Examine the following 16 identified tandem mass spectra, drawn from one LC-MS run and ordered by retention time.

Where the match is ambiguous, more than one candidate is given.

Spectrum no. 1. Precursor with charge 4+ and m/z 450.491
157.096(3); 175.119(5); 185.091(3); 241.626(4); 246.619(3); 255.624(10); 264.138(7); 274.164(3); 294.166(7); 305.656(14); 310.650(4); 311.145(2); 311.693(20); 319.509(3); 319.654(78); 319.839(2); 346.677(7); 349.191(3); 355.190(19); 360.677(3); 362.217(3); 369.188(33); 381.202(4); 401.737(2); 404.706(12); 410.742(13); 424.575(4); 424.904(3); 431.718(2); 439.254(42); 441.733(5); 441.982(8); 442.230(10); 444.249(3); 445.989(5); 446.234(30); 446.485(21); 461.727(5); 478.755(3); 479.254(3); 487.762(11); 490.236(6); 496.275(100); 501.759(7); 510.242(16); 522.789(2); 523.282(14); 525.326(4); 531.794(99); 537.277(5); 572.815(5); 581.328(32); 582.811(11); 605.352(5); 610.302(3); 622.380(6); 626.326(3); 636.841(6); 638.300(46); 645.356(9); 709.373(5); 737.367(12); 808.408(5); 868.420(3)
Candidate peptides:
1) RHSEQVANGPTPPPRR	0.99
Calculated monoisotopic mass: 1797.9347 Da
Matched intensity: 84%
Observed mass: 1797.935 Da
Order not fixed by the main ion series: R1-H2, P13-R15
Interpreted peaks:
496.275  y9(2+)
531.794  y10(2+)
319.654  b5(2+)
638.300  b5
439.254  y8(2+)
369.188  b6(2+)
581.328  y11(2+)
446.234  parent-17(4+)
446.485  parent-17(4+) iso1
311.693  y5(2+)
510.242  b4
523.282  y10-17(2+)
410.742  y7(2+)
737.367  b6
404.706  b7(2+)
487.762  y9-17(2+)
255.624  b4(2+)
645.356  y12(2+)
294.166  b2
490.236  b9(2+)
636.841  y12-17(2+)
622.380  y5
445.989  parent-18(4+)
175.119  y1
461.727  b8(2+)
808.408  b7
572.815  y11-17(2+)
605.352  y5-17
709.373  a6
381.202  b3
310.650  b5-18(2+)
525.326  y4
246.619  b4-18(2+)
360.677  b6-17(2+)
274.164  y7(3+)
362.217  y6(2+)
610.302  a5
522.789  y10-18(2+)
401.737  y7-18(2+)

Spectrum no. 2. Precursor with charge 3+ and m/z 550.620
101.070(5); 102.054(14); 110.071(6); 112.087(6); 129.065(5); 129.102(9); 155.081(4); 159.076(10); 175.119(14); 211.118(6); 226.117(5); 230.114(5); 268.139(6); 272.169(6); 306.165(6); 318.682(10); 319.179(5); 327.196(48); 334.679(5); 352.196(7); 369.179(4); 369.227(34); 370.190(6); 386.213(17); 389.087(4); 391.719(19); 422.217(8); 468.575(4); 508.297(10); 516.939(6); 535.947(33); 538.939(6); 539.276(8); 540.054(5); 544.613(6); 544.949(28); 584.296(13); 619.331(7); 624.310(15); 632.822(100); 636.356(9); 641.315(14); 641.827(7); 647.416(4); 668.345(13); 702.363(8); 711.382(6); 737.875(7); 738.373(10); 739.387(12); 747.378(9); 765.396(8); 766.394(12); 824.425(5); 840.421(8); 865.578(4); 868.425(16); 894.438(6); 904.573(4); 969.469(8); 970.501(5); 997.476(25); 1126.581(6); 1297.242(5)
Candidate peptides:
1) TGARPGAGAEEQRPPR	0.99
Calculated monoisotopic mass: 1648.8394 Da
Matched intensity: 76%
Observed mass: 1648.838 Da
Order not fixed by the main ion series: G6-A7, Q12-R13
Interpreted peaks:
632.822  y12(2+)
327.196  y5(2+)
369.227  y3
544.949  parent-17(3+)
997.476  b11
391.719  y6(2+)
386.213  b4
868.425  b10
624.310  y12-17(2+)
175.119  y1
102.054  Imm-E
641.315  b13(2+)
584.296  y11(2+)
668.345  b8
766.394  y15-17(2+)
739.387  b9
318.682  y5-17(2+)
738.373  b15(2+)
508.297  y4-17
159.076  b2
636.356  y5-17
765.396  y6-17
969.469  a11
702.363  y13-17(2+)
737.875  y14-17(2+)
352.196  y3-17
306.165  b7(2+)
544.613  parent-18(3+)
516.939  y15(3+)
894.438  y7-17
112.087  Imm-R-17
370.190  b9(2+)
272.169  y2
226.117  int PGA
230.114  b3
101.070  Imm-Q
129.065  int GA
334.679  b8(2+)
155.081  int PG

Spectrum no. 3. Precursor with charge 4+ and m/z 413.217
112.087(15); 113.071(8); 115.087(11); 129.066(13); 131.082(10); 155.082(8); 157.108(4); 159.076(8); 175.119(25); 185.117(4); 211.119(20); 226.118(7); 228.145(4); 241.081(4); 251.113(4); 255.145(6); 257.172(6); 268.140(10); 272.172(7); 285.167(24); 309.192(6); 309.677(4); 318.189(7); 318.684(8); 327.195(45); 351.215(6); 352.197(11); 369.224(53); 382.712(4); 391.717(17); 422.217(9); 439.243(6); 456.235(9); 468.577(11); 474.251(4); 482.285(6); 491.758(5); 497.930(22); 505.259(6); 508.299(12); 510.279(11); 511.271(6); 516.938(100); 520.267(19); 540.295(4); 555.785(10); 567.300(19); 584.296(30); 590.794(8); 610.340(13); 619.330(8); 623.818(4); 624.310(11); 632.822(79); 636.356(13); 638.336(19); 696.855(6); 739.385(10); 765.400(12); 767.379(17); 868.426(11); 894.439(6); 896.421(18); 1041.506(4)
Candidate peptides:
1) TGARPGAGAEEQRPPR	0.99
Calculated monoisotopic mass: 1648.8394 Da
Matched intensity: 74%
Observed mass: 1648.839 Da
Order not fixed by the main ion series: Q12-R13
Interpreted peaks:
516.938  y15(3+)
632.822  y12(2+)
369.224  y3
327.195  y5(2+)
584.296  y11(2+)
175.119  y1
285.167  int QR
497.930  y14(3+)
520.267  y9(2+)
391.717  y6(2+)
112.087  Imm-R-17
636.356  y5-17
129.066  int GA
508.299  y4-17
765.400  y6-17
352.197  y3-17
868.426  b10
624.310  y12-17(2+)
555.785  y10(2+)
739.385  b9
131.082  a2
456.235  y7(2+)
422.217  y12(3+)
159.076  b2
318.684  y5-17(2+)
155.082  int PG
272.172  y2
226.118  int PGA
257.172  int QR-28
255.145  y2-17
894.439  y7-17
351.215  y3-18
491.758  y8(2+)
474.251  y13(3+)
185.117  y3(2+)
228.145  int AR
382.712  y6-18(2+)
623.818  y12-18(2+)
157.108  y1-18

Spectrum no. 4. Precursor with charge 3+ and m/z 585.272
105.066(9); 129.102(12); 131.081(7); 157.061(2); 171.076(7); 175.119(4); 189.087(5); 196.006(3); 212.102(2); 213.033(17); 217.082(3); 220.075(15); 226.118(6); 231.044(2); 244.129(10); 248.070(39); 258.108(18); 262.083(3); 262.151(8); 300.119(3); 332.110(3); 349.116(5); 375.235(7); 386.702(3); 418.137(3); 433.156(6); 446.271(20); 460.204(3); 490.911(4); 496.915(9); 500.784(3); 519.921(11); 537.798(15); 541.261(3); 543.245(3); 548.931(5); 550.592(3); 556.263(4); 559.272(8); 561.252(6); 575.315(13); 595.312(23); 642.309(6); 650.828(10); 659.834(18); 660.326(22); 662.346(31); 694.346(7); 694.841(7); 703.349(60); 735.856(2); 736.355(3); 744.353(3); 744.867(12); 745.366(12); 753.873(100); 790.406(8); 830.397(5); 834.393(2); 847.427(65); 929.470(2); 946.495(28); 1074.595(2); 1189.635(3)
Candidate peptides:
1) SC(+57.02)TSEDKVGQSEALSR	0.99
Calculated monoisotopic mass: 1752.7948 Da
Matched intensity: 76%
Observed mass: 1752.794 Da
Order not fixed by the main ion series: none
Interpreted peaks:
753.873  y14(2+)
847.427  y8
703.349  y13(2+)
248.070  b2
662.346  y6
946.495  y9
595.312  y11(2+)
446.271  y4
659.834  y12(2+)
537.798  y10(2+)
220.075  a2
575.315  y5
745.366  y14-17(2+)
744.867  y14-18(2+)
650.828  y12-18(2+)
244.129  int DK
262.151  y2
790.406  y7
694.841  y13-17(2+)
375.235  y3
694.346  y13-18(2+)
171.076  int TS-18
433.156  int TSED
189.087  int TS
349.116  b3
830.397  y8-17
175.119  y1
556.263  y15(3+)
217.082  int SE
460.204  int SEDK
418.137  b4-18
332.110  int SED
386.702  y7-18(2+)
1074.595  y10
929.470  y9-17

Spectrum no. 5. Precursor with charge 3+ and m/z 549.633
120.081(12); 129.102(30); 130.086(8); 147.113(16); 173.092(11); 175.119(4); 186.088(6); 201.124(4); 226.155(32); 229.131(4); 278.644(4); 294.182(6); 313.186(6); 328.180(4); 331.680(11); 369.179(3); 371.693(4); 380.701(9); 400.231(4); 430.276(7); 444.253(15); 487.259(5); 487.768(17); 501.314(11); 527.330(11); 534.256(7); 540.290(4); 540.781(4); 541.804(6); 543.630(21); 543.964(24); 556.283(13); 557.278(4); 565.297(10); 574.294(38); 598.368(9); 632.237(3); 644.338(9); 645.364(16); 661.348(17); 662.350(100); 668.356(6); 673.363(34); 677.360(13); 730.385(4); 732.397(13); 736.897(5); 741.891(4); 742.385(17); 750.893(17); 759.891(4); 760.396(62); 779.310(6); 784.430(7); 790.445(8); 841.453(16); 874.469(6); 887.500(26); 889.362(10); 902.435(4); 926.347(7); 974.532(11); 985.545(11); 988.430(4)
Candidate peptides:
1) RGSVSSVSPKPPSSFK	0.99
Calculated monoisotopic mass: 1645.8788 Da
Matched intensity: 79%
Observed mass: 1645.877 Da
Order not fixed by the main ion series: R1-V4, P12-S14
Interpreted peaks:
662.350  y6
760.396  b8
574.294  b6
673.363  b7
226.155  int PK
129.102  y1-18
887.500  y8
543.964  parent-18(3+) iso1
543.630  parent-18(3+)
742.385  b8-18
487.768  y9(2+)
750.893  b15(2+)
147.113  y1
645.364  a7
444.253  y8(2+)
732.397  a8
556.283  b6-18
677.360  b14(2+)
120.081  Imm-F
985.545  b10
974.532  y9
331.680  y6(2+)
565.297  y5
380.701  b8(2+)
644.338  y6-18
790.445  y7
130.086  y1-17
541.804  b11(2+)
294.182  y2
313.186  int SPK
668.356  b14-18(2+)
736.897  y15-18(2+)
487.259  b5
328.180  b7-18(2+)
741.891  b15-18(2+)
371.693  b8-18(2+)
278.644  b6-18(2+)
400.231  b4
369.179  int PPSS
Likely interfering peptide: KGDSNANSDVC(+57.02)AAALR, charge 3, m/z 550.26; its peaks: y1 175.119, y4 430.276, y5 501.314, y6 661.348, b9 889.362, b10 988.430

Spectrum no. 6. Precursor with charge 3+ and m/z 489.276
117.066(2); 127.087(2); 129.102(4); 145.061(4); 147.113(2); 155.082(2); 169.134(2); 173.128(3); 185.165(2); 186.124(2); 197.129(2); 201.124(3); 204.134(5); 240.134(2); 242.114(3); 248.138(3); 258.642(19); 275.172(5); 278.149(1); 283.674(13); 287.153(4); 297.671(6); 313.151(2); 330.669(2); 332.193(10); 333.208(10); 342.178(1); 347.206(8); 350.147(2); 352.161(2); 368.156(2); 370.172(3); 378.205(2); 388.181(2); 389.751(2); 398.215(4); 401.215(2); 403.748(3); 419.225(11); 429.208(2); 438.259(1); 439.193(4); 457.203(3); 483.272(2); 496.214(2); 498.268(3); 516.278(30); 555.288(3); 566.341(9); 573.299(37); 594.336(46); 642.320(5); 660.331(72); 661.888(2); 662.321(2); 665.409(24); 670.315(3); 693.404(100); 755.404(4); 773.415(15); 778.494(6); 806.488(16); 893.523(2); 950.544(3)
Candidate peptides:
1) SGPRPVVLSGPSGAGK	0.99
Calculated monoisotopic mass: 1464.8049 Da
Matched intensity: 90%
Observed mass: 1464.806 Da
Order not fixed by the main ion series: S1-G2
Interpreted peaks:
693.404  b7
660.331  y8
594.336  b6
573.299  y7
516.278  y6
665.409  a7
258.642  y6(2+)
806.488  b8
773.415  y9
419.225  y5
332.193  y4
566.341  a6
347.206  b7(2+)
778.494  a8
297.671  b6(2+)
204.134  y2
642.320  y8-18
275.172  y3
398.215  b4
287.153  y7(2+)
129.102  y1-18
145.061  b2
755.404  y9-18
201.124  int LS
248.138  b5(2+)
370.172  int PSGAG
403.748  b8(2+)
950.544  b10
498.268  y6-18
242.114  b3
173.128  int LS-28
555.288  y7-18
313.151  int PSGA
893.523  b9
330.669  y8(2+)
147.113  y1
117.066  a2
169.134  int PV-28
197.129  int PV
155.082  int GP
378.205  y9-18(2+)
483.272  parent-18(3+)
401.215  y5-18
127.087  int GP-28
186.124  y2-18
278.149  y7-18(2+)
438.259  b9-18(2+)

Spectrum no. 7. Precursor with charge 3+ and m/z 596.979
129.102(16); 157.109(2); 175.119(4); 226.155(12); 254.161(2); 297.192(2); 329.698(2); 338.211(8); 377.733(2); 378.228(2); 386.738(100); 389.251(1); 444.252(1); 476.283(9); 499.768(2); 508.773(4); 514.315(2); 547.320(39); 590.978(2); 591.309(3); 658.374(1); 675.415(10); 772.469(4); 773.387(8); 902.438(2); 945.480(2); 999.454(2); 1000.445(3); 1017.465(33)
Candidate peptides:
1) RPFLSGDEDPKASTLR	0.99
Calculated monoisotopic mass: 1787.9166 Da
Matched intensity: 91%
Observed mass: 1787.915 Da
Order not fixed by the main ion series: R1-P2, F3-L4, S5-G6, T14-L15
Interpreted peaks:
386.738  y7(2+)
547.320  y5
1017.465  b9
226.155  int PK
675.415  y6
476.283  y4
338.211  y6(2+)
508.773  y9(2+)
772.469  y7
175.119  y1
1000.445  b9-17
591.309  parent-17(3+)
999.454  b9-18
902.438  b8
499.768  y9-18(2+)
378.228  y7-17(2+)
297.192  int PKA
377.733  y7-18(2+)
590.978  parent-18(3+)
157.109  y1-18
514.315  b4
254.161  b2
329.698  y6-17(2+)
389.251  y3
658.374  b6
444.252  y8(2+)

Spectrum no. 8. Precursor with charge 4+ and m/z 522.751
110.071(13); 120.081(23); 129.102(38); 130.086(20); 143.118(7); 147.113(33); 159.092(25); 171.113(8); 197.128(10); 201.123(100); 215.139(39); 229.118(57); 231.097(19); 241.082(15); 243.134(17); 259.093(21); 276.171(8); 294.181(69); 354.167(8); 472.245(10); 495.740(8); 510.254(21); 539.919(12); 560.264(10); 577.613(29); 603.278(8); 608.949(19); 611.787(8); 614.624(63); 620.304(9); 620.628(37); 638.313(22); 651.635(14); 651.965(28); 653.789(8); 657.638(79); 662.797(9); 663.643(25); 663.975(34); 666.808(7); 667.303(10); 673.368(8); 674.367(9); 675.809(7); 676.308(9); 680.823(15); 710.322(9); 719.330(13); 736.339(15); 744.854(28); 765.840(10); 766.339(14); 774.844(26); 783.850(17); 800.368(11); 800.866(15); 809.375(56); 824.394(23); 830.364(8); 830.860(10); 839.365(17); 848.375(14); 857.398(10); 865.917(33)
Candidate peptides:
1) VEELEQERNHWQSEFK	0.99
Calculated monoisotopic mass: 2086.9708 Da
Matched intensity: 64%
Observed mass: 2086.975 Da
Order not fixed by the main ion series: E7-H10, S13-E14
Interpreted peaks:
201.123  a2
294.181  y2
229.118  b2
809.375  y12(2+)
215.139  int EL-28
129.102  y1-18
620.628  y14(3+)
663.975  y15(3+) iso1
147.113  y1
865.917  y13(2+)
577.613  y13(3+)
744.854  y11(2+)
663.643  y15(3+)
159.092  Imm-W
120.081  Imm-F
824.394  y6
638.313  y5
259.093  int EE
510.254  y4
130.086  y1-17
231.097  int EE-28
243.134  int EL
736.339  y11-17(2+)
800.866  y12-17(2+)
241.082  int EE-18
680.823  y10(2+)
110.071  Imm-H
539.919  y12(3+)
800.368  y12-18(2+)
620.304  y5-18
276.171  y2-18

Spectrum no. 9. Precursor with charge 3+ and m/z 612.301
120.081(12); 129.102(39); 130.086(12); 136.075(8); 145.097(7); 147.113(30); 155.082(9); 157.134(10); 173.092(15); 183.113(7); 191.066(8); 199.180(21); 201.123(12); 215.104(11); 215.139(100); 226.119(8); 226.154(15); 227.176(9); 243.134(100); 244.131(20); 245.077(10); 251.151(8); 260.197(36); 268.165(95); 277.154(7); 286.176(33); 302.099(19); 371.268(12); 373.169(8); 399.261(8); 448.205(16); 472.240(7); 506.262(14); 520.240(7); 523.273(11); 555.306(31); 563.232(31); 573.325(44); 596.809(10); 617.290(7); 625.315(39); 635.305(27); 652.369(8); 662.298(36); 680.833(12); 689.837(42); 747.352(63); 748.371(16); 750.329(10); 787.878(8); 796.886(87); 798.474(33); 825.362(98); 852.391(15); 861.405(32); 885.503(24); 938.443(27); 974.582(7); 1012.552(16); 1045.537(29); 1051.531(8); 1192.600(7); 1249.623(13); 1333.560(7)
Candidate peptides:
1) IEVDEGFC(+57.02)SPKPSEIK	0.99
Calculated monoisotopic mass: 1833.8819 Da
Matched intensity: 55%
Observed mass: 1833.881 Da
Order not fixed by the main ion series: P10-K11, P12-E14
Interpreted peaks:
243.134  b2
215.139  a2
796.886  y14(2+)
747.352  y13(2+)
573.325  y5
689.837  y12(2+)
129.102  y1-18
625.315  y11(2+)
260.197  y2
798.474  y7
861.405  y15(2+)
147.113  y1
1045.537  y9
885.503  y8
302.099  int DEG
226.154  int PK
1249.623  y11
680.833  y12-18(2+)
130.086  y1-17
120.081  Imm-F
523.273  y9(2+)
215.104  int VD
245.077  int DE
596.809  y10(2+)
652.369  int PKPSEI
787.878  y14-18(2+)
1192.600  y10

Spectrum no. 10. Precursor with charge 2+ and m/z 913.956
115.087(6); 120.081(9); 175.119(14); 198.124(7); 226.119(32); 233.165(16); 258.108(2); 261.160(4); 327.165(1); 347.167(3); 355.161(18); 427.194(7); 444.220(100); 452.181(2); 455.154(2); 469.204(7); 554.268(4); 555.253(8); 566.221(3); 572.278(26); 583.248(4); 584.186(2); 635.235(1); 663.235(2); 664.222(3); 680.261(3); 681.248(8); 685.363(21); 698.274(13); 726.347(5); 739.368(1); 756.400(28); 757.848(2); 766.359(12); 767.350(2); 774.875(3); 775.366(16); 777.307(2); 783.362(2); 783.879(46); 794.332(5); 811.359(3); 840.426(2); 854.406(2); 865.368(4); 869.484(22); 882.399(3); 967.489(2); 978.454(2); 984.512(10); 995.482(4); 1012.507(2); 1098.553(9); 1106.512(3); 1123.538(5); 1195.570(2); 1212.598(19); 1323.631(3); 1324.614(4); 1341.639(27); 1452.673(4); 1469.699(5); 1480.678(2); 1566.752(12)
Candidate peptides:
1) FLPQENNDLALQPGDR	0.99
Calculated monoisotopic mass: 1825.8959 Da
Matched intensity: 86%
Observed mass: 1825.897 Da
Order not fixed by the main ion series: G14-D15
Interpreted peaks:
444.220  y4
783.879  y14(2+)
226.119  int PQ
756.400  y7
1341.639  y12
572.278  y5
869.484  y8
685.363  y6
1212.598  y11
355.161  int PQE
775.366  y14-17(2+)
233.165  a2
175.119  y1
698.274  int PQENND
1566.752  y14
984.512  y9
1098.553  y10
120.081  Imm-F
555.253  y5-17
198.124  int PQ-28
427.194  y4-17
469.204  int PQEN
1469.699  y13
726.347  y13-18(2+)
261.160  b2
1324.614  y12-17
583.248  int PQENN
554.268  y5-18
1452.673  y13-17
1323.631  y12-18
347.167  y3
774.875  y14-18(2+)
1195.570  y11-17
967.489  y9-17
258.108  int QE
840.426  y15(2+)
739.368  y7-17

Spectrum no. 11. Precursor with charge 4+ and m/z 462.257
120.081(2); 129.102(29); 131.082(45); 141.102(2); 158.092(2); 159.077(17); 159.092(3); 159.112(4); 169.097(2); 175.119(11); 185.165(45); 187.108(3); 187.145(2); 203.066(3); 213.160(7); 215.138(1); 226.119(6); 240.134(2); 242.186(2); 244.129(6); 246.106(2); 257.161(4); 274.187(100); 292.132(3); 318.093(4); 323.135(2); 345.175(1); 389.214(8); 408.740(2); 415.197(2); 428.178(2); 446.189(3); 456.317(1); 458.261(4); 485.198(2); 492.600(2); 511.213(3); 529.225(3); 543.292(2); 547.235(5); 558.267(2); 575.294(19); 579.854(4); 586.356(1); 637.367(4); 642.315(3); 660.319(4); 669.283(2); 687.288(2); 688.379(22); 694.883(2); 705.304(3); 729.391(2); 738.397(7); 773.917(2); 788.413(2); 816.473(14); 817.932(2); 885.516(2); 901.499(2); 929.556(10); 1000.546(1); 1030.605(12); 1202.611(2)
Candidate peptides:
1) LVSASDDKTLKLWDVR	0.99
Calculated monoisotopic mass: 1844.9996 Da
Matched intensity: 82%
Observed mass: 1844.999 Da
Order not fixed by the main ion series: L1-V2
Interpreted peaks:
274.187  y2
185.165  a2
131.082  int SA-28
688.379  y5
575.294  y4
159.077  int SA
816.473  y6
1030.605  y8
175.119  y1
929.556  y7
389.214  y3
213.160  b2
738.397  y12(2+)
244.129  int DK
637.367  y10(2+)
458.261  b5
257.161  y2-17
579.854  y9(2+)
318.093  int SDD
159.112  int VS-28
446.189  int SDDK
159.092  Imm-W
203.066  int SD
187.108  int VS
169.097  int VS-18
773.917  y13(2+)
187.145  int TL-28
694.883  y11(2+)
408.740  y6(2+)
158.092  y1-17
246.106  int SAS
415.197  int LWD
492.600  y12(3+)
558.267  y4-17
242.186  int LK
543.292  int KLWD
456.317  int TLKL
215.138  int TL
345.175  int DKT

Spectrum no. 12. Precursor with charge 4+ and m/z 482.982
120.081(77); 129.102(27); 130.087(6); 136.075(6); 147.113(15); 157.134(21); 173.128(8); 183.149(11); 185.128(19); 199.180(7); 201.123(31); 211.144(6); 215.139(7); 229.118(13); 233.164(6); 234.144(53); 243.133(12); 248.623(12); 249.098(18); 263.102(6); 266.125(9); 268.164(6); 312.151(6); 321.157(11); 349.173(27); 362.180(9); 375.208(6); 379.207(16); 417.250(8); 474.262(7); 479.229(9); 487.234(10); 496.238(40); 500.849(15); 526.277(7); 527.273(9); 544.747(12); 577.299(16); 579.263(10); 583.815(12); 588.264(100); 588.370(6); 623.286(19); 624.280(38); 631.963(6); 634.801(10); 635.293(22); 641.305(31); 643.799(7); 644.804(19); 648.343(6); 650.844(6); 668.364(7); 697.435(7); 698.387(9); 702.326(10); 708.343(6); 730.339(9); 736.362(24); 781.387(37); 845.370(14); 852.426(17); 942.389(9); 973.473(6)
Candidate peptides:
1) QHLFDLSDKDSFFDSK	0.99
Calculated monoisotopic mass: 1927.8952 Da
Matched intensity: 69%
Observed mass: 1927.899 Da
Order not fixed by the main ion series: Q1-H2
Interpreted peaks:
588.264  y10(2+)
120.081  Imm-F
234.144  y2
496.238  y4
624.280  b5-17
641.305  b5
201.123  int LS
129.102  y1-18
349.173  y3
635.293  b11-17(2+)
644.804  y11(2+)
623.286  b5-18
249.098  b2-17
379.207  b3
147.113  y1
845.370  y7
229.118  int DL
544.747  y9(2+)
248.623  y4(2+)
321.157  b5(2+)
702.326  y12(2+)
634.801  b11-18(2+)
579.263  y10-18(2+)
487.234  y8(2+)
730.339  y6
362.180  b9(3+)
266.125  b2
173.128  int LS-28
643.799  b11(2+)
526.277  b4
973.473  y8
263.102  int FD
708.343  b12-18(2+)
130.087  y1-17
312.151  b5-18(2+)

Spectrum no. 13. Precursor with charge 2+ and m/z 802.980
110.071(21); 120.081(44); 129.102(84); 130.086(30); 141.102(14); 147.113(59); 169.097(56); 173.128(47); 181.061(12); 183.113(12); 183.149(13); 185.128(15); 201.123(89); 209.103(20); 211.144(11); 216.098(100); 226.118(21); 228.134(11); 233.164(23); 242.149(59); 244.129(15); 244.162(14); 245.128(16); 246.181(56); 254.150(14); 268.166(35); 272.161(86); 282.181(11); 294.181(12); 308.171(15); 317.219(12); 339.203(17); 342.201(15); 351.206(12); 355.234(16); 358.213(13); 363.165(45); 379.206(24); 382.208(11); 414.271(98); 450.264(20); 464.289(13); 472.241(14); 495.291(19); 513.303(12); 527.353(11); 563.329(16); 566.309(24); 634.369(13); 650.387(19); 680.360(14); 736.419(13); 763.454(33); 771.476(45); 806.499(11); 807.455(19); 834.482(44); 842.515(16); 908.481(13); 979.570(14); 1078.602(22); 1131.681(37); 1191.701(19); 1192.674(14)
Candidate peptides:
1) SLALAGIHAPFLPAVK	0.99
Calculated monoisotopic mass: 1603.9450 Da
Matched intensity: 66%
Observed mass: 1603.945 Da
Order not fixed by the main ion series: S1-L2, L4-G6, P10-F11
Interpreted peaks:
414.271  y4
201.123  b2
272.161  b3
129.102  y1-18
242.149  int LAG
147.113  y1
169.097  int AP
246.181  y2
173.128  a2
771.476  y7
120.081  Imm-F
834.482  b9
268.166  int PAV
130.086  y1-17
379.206  int AGIH
1078.602  b11
110.071  Imm-H
209.103  int HA
495.291  b6-18
842.515  y8
355.234  int LAGI
245.128  int PF
185.128  int LA
308.171  int GIH
979.570  y9
254.150  b3-18
141.102  int AP-28
183.149  int LP-28
358.213  int PFL
317.219  y3
513.303  b6
183.113  b2-18
282.181  int LPA
211.144  int LP
527.353  y5

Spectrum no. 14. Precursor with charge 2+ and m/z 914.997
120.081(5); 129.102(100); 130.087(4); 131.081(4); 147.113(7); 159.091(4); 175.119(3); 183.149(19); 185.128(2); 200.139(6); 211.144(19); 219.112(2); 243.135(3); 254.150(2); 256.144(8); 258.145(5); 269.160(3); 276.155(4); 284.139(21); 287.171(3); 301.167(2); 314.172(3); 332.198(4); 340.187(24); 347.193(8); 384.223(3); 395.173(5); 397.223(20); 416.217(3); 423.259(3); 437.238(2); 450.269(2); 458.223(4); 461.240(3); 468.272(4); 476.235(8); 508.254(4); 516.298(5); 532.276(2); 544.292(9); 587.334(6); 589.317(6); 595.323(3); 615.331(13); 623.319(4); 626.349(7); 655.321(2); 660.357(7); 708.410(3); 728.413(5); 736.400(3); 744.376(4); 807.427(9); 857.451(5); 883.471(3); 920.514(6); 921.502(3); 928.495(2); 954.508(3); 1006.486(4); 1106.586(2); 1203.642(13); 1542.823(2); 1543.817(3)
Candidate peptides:
1) SAKPLEPWLFAIEAEK	0.99
Calculated monoisotopic mass: 1827.9771 Da
Matched intensity: 67%
Observed mass: 1827.979 Da
Order not fixed by the main ion series: S1-K3, L5-E6
Interpreted peaks:
129.102  y1-18
340.187  int PLE
397.223  int PWL
615.331  int PWLFA
1203.642  y10
807.427  y7
544.292  int PWLF
476.235  y4
347.193  y3
660.357  y6
147.113  y1
626.349  b6
920.514  y8
589.317  y5
258.145  y2-18
728.413  int PWLFAI
120.081  Imm-F
159.091  Imm-W
458.223  y4-18
130.087  y1-17
276.155  y2
332.198  int LFA
623.319  int PLEPW
131.081  a2
314.172  int AIE
736.400  int PLEPWL
269.160  b3-18
384.223  b4
461.240  int FAIE
1543.817  y13 iso1
287.171  b3
1542.823  y13
437.238  int PLEP
1106.586  y9

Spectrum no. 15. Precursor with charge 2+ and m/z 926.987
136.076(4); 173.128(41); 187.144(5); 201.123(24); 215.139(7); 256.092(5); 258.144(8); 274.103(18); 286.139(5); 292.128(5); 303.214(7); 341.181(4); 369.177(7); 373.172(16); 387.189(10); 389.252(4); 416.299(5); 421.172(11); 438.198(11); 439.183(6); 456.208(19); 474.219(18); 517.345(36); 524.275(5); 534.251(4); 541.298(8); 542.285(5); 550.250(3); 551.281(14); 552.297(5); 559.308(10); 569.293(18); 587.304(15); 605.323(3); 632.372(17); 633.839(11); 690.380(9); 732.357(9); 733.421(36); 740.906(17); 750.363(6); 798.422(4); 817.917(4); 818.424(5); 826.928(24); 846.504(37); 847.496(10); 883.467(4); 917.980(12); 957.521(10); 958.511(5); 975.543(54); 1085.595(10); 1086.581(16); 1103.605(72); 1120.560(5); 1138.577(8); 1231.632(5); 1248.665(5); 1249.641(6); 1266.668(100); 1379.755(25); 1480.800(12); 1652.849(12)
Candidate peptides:
1) SLGDTLYQELTDTLRK	0.99
Calculated monoisotopic mass: 1851.9578 Da
Matched intensity: 88%
Observed mass: 1851.959 Da
Order not fixed by the main ion series: R15-K16
Interpreted peaks:
1266.668  y10
1103.605  y9
975.543  y8
173.128  a2
846.504  y7
733.421  y6
517.345  y4
1379.755  y11
826.928  y14(2+)
201.123  b2
456.208  b5-18
474.219  b5
569.293  b6-18
274.103  int GDT
632.372  y5
740.906  y12(2+)
373.172  b4
1086.581  y9-17
587.304  b6
1480.800  y12
1652.849  y14
917.980  parent-18(2+)
633.839  y10(2+)
421.172  int YQE
387.189  int LGDT
1085.595  y9-18
559.308  a6
690.380  y11(2+)
732.357  b7-18
258.144  b3
303.214  y2
215.139  int TL
1249.641  y10-17
750.363  b7
1120.560  b10
1248.665  y10-18
256.092  int GDT-18
818.424  y14-18(2+) iso1
416.299  y3
292.128  int YQ
286.139  int LGD
187.144  int TL-28
958.511  y8-17
817.917  y14-18(2+)
136.076  Imm-Y
798.422  y13(2+)
883.467  y15(2+)

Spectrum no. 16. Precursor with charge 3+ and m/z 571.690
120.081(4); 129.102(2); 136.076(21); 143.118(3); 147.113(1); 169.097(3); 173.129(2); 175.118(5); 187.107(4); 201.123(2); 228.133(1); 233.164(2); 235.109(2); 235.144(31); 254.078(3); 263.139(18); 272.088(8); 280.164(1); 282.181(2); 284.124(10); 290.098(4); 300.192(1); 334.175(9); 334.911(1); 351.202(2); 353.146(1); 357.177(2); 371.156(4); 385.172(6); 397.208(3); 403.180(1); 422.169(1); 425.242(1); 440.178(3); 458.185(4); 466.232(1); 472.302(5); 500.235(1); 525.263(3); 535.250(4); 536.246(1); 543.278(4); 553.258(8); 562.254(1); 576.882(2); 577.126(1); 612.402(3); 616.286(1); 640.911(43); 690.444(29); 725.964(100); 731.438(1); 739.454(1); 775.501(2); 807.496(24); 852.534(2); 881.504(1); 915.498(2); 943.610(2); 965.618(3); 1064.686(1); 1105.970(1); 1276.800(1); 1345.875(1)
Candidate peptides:
1) VYAVGAAVILAQLLRR	0.90
Calculated monoisotopic mass: 1712.0461 Da
Matched intensity: 70%
Observed mass: 1712.048 Da
Order not fixed by the main ion series: A7-R15
Interpreted peaks:
725.964  y14(2+)
640.911  y12(2+)
235.144  a2
690.444  y13(2+)
807.496  y15(2+)
136.076  Imm-Y
263.139  b2
334.175  b3
175.118  y1
965.618  y8-17
612.402  y11(2+)
576.882  y10(2+)
235.109  int YA
852.534  y7-17
1064.686  y9-17
739.454  y6-17
228.133  int AVG

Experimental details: Fragmentation by HCD. Source: synthetic peptides.